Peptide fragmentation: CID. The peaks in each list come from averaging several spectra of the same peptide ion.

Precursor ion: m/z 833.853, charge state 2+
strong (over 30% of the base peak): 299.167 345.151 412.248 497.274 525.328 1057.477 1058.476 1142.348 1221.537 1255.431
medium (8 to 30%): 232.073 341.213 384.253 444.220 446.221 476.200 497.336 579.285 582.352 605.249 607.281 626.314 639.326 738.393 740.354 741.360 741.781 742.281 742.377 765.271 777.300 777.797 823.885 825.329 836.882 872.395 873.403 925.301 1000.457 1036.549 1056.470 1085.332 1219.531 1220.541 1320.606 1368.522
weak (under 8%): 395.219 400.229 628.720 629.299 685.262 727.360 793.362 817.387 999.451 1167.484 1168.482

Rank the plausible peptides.
1. LANLLGC(cam)C(cam)C(cam)EGDER: 99%

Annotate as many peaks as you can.
b3: 299.167
int NLL: 341.213
a4: 384.253
b4-NH3: 395.219
b4: 412.248
int LLGC(cam): 444.220
y4: 476.200
a5: 497.336
b5: 525.328
b6: 582.352
y5: 605.249
y12^2+: 741.781
y12^2+ isotope: 742.281
b7: 742.377
y6: 765.271
y13^2+: 777.300
y13^2+ isotope: 777.797
p-NH3^2+: 825.329
y7: 925.301
y8: 1085.332
y9: 1142.348
y10: 1255.431
y11: 1368.522

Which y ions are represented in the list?
y4, y5, y6, y7, y8, y9, y10, y11, y12 and y13.

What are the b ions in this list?
b3, b4, b5, b6 and b7.

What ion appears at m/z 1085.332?
The peak at m/z 1085.332 is the ion y8, which here means the last 8 residues (CCCEGDER), charge 1+.